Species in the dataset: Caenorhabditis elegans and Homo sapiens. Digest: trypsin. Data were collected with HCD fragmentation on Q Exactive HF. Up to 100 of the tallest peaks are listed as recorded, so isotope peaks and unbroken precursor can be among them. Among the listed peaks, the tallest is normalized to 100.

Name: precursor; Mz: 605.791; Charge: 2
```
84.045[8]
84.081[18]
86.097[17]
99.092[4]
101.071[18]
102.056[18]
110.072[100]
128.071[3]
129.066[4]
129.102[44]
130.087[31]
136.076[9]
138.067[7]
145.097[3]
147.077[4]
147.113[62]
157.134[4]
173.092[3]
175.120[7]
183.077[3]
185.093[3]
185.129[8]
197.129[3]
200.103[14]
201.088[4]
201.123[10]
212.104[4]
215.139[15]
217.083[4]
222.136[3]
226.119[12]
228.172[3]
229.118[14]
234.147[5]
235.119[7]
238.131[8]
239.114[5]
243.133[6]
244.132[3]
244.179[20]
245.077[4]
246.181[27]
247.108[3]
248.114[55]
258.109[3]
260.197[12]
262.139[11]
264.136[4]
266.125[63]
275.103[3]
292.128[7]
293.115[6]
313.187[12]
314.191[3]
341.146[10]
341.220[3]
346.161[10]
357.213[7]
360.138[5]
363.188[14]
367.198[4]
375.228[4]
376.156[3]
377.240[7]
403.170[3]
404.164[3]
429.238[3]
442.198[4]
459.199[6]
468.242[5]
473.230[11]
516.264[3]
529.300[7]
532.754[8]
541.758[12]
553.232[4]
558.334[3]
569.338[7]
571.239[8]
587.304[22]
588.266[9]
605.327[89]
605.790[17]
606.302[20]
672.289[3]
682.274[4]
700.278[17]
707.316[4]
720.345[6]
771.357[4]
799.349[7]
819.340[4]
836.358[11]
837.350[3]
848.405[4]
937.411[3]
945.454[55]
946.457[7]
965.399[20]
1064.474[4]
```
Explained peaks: 147.113 -> y1 +K, 246.181 -> y2 +V, 375.228 -> y3 +E, 720.345 -> y6 +DTE, 848.405 -> y7 +Q, 945.454 -> y8 +P, 473.230 -> y8^2, 541.758 -> y9^2 +H, 129.066 -> b2 +GA, 266.125 -> b3 +H, 707.316 -> b7, 836.358 -> b8 +E, 965.399 -> b9 +E, 1064.474 -> b10 +V, 129.102 -> y1-H2O, 130.087 -> y1-NH3, 228.172 -> y2-H2O, 357.213 -> y3-H2O, 587.304 -> y5-H2O, 532.754 -> y9-H2O^2, 248.114 -> b3-H2O, 819.340 -> b8-NH3, 101.071 -> a2, 238.131 -> a3, 605.790 -> prec^2, 201.123 -> internal-EV-CO, 217.083 -> internal-DT, 226.119 -> internal-PQ, 229.118 -> internal-EV, 235.119 -> internal-HP, 341.146 -> internal-PQD, 442.198 -> internal-PQDT, 571.239 -> internal-PQDTE, 700.278 -> internal-PQDTEE, 84.045 -> immonium E-H2O, 84.081 -> immonium K-NH3, 102.056 -> immonium E, 110.072 -> immonium H, 946.457 -> y8 iso1
ID: GAHPQDTEEVK
P(correct): 0.99
Formula: C50H79N15O20; Monoisotopic mass: 1209.5626 Da; Share of listed intensity explained: 62%; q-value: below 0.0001; Protein match: Prolyl carboxy peptidase like protein 5 (pcp-5, P34676); Location: 472-482; Organism: Caenorhabditis elegans; Order not fixed by the main ion series: G1-A2, D6-T7